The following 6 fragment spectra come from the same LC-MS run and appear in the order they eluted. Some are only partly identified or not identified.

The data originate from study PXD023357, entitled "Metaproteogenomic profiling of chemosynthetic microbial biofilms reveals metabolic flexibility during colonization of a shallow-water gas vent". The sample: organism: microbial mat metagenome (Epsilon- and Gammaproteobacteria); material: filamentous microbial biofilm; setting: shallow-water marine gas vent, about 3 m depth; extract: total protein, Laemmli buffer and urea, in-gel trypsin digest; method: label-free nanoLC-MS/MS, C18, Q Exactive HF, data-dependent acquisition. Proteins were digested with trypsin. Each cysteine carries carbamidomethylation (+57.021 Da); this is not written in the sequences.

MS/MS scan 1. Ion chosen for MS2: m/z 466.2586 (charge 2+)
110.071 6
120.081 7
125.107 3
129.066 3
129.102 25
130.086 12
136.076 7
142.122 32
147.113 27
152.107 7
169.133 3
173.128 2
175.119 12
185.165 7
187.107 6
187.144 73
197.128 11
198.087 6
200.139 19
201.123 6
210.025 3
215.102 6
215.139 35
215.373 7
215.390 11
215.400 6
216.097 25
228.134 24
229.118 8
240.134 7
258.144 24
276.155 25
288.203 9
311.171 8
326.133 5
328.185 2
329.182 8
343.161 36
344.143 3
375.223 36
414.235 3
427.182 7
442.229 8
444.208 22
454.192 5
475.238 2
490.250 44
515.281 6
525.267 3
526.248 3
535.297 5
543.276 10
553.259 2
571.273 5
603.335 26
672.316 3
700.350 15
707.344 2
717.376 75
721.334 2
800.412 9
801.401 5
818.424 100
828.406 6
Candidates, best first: {"ITNIDVEK": "confident"}
What each peak is: y7 at 818.424, y6 at 717.376, a2 at 187.144, y4 at 490.250, internal NID at 343.161, y3 at 375.223, b2 at 215.139, y1 at 147.113, y5 at 603.335, internal TN at 216.097, y1-H2O at 129.102, y2 at 276.155, internal NI at 228.134, y2-H2O at 258.144, internal TNID at 444.208, internal NI-CO at 200.139, y6-NH3 at 700.350, y1-NH3 at 130.086, b2-H2O at 197.128, y7-H2O at 800.412, internal ID at 229.118, b3-H2O at 311.171, internal NIDV at 442.229, b3 at 329.182, internal DV at 215.102, internal ID-CO at 201.123, internal TN-H2O at 198.087, internal DV-CO at 187.107, internal DVE-H2O at 326.133, y7-NH3 at 801.401, internal DVE at 344.143, internal IDV at 328.185

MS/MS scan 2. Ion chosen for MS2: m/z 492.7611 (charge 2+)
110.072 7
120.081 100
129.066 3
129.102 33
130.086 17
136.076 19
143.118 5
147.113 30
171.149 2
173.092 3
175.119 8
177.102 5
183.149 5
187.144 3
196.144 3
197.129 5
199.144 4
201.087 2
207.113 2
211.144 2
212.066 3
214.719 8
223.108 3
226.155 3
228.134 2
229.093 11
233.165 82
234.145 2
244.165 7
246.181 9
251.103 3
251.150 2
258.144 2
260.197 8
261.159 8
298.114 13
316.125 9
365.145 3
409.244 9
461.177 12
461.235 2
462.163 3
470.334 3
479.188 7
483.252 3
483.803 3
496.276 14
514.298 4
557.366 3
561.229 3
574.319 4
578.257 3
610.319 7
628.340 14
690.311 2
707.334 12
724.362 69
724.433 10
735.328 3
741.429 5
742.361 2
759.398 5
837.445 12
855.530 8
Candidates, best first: {"FINNSYVK": "confident"}
What each peak is: immonium F at 120.081, a2 at 233.165, y6 at 724.362, y1-H2O at 129.102, y1 at 147.113, immonium Y at 136.076, y1-NH3 at 130.086, y4 at 496.276, internal NNS-H2O at 298.114, y7 at 837.445, y6-NH3 at 707.334, internal NN at 229.093, y3 at 409.244, internal NNS at 316.125, y2 at 246.181, b2 at 261.159, y5 at 610.319, internal NNSY at 479.188, internal NSY at 365.145, internal SY-CO at 223.108, internal SY at 251.103, internal IN at 228.134

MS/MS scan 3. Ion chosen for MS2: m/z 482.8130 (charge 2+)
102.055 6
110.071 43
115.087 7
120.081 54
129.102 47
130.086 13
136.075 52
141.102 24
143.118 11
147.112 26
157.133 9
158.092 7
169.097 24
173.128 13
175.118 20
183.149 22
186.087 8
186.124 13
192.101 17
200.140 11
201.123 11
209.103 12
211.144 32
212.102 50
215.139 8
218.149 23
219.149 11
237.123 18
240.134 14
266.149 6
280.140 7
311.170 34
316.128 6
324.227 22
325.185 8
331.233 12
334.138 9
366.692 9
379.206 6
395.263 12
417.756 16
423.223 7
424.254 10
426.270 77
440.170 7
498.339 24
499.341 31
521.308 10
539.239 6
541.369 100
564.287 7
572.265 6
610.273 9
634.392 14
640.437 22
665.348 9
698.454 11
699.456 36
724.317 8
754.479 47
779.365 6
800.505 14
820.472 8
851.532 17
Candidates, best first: {"LPNVPLIAK": "confident"}
What each peak is: y5 at 541.369, y8++ at 426.270, y7 at 754.479, y1-H2O at 129.102, internal PNV at 311.170, b2 at 211.144, y1 at 147.112, y2 at 218.149, a2 at 183.149, y6 at 640.437, internal PLI at 324.227, y8 at 851.532, y8-NH3++ at 417.756, b8-H2O at 800.505, b6 at 634.392, y1-NH3 at 130.086, y3 at 331.233, internal PLIA at 395.263, y2-NH3 at 201.123, y2-H2O at 200.140, b5 at 521.308, b4 at 424.254, b3 at 325.185

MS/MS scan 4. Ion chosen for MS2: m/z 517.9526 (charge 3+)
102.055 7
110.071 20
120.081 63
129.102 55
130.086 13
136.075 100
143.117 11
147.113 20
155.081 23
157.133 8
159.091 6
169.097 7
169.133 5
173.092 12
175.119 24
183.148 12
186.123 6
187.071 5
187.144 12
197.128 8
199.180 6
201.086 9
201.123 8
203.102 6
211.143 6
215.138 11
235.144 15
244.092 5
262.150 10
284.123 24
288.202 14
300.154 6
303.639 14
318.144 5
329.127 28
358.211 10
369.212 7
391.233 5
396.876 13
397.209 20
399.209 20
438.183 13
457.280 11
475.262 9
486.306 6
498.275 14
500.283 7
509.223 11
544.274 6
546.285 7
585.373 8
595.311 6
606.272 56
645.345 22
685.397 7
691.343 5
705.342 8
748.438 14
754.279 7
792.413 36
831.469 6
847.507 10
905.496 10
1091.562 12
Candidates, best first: {"VYKPLFVVPACMK": "confident"}
What each peak is: immonium Y at 136.075, immonium F at 120.081, y5 at 606.272, y1-H2O at 129.102, internal PAC at 329.127, y1 at 147.113, a2 at 235.144, b6 at 748.438, y5++ at 303.639, y3 at 438.183, y1-NH3 at 130.086, y4 at 509.223, internal PLFV at 457.280, b7 at 847.507, internal PLF at 358.211, y6 at 705.342, internal KPLF at 486.306, b3 at 391.233

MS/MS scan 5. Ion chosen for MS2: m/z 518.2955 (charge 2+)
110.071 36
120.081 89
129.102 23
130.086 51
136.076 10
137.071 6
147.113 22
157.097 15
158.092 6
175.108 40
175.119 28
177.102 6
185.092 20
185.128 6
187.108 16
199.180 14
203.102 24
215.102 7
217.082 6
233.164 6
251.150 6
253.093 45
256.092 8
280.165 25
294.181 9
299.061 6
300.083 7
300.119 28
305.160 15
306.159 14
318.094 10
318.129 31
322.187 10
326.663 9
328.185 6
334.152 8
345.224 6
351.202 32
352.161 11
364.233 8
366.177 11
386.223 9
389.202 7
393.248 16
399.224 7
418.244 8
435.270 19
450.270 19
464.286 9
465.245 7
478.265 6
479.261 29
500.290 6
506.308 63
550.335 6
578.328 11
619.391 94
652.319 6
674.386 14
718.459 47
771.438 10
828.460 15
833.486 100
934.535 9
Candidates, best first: {"TTDVLALFR": "confident"}
What each peak is: y7 at 833.486, y5 at 619.391, immonium F at 120.081, y4 at 506.308, y6 at 718.459, a2 at 175.108, b3 at 318.129, y1 at 175.119, b3-H2O at 300.119, b2 at 203.102, b2-H2O at 185.092, y3 at 435.270, internal DV-CO at 187.108, y2-NH3 at 305.160, y2 at 322.187, y8 at 934.535, y3-NH3 at 418.244, internal DVLA at 399.224, internal DV at 215.102, y1-NH3 at 158.092, internal DVL at 328.185, internal TD at 217.082, internal LA at 185.128

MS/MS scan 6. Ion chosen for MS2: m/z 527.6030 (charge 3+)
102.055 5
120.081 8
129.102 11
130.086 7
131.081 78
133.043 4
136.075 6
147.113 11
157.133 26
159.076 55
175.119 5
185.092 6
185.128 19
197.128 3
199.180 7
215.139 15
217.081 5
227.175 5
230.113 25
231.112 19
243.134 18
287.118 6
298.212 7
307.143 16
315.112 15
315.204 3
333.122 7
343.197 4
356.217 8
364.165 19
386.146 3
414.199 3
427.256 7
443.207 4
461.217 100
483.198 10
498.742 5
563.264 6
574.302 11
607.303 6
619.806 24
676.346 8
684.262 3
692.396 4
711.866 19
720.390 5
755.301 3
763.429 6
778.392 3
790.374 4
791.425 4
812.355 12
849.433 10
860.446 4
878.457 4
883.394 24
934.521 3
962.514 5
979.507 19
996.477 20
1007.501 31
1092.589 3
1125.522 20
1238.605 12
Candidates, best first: unassigned